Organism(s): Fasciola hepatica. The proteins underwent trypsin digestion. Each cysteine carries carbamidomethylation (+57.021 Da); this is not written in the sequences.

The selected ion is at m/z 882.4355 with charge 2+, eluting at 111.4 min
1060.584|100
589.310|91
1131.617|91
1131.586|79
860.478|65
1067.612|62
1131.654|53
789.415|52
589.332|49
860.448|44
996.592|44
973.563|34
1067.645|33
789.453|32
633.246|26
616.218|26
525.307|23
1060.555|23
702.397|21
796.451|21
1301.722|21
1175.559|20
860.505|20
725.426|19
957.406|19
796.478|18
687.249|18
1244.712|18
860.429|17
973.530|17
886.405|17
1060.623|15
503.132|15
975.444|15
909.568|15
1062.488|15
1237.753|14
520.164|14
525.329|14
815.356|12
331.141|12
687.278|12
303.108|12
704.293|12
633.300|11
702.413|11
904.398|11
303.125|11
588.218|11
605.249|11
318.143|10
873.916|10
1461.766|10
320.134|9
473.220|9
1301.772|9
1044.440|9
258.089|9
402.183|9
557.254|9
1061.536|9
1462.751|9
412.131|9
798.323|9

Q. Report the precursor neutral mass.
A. 1762.856 Da, from (m/z − 1.00728) × 2.

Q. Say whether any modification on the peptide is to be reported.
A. Yes. Mods: oxidation on M14.

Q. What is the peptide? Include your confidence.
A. GNMCGIASLASLPM[Oxidation]VAR (prob. 0.99)

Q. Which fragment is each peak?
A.
- y5, 589.310
- y6 +L, 702.397
- y7 +S, 789.415
- y8 +A, 860.478
- y9 +L, 973.563
- y10 +S, 1060.584
- y11 +A, 1131.617
- y12 +I, 1244.712
- y13 +G, 1301.722
- y14 +C, 1461.766
- b3 +GNM, 303.108
- b5 +CG, 520.164
- b6 +I, 633.246
- b7 +A, 704.293
- b9 +SL, 904.398
- b10 +A, 975.444
- b11 +S, 1062.488
- b12 +L, 1175.559
- y7-CH4SO, 725.426
- b5-NH3, 503.132
- b6-NH3, 616.218
- b7-NH3, 687.249
- b9-H2O, 886.405
- b11-H2O, 1044.440
- prec-NH3^2, 873.916
- int. CGI, 331.141
- int. CGIA, 402.183

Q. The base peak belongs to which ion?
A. mz=1060.584; ion=y10; description=the last 10 residues (SLASLPMVAR), charge 1+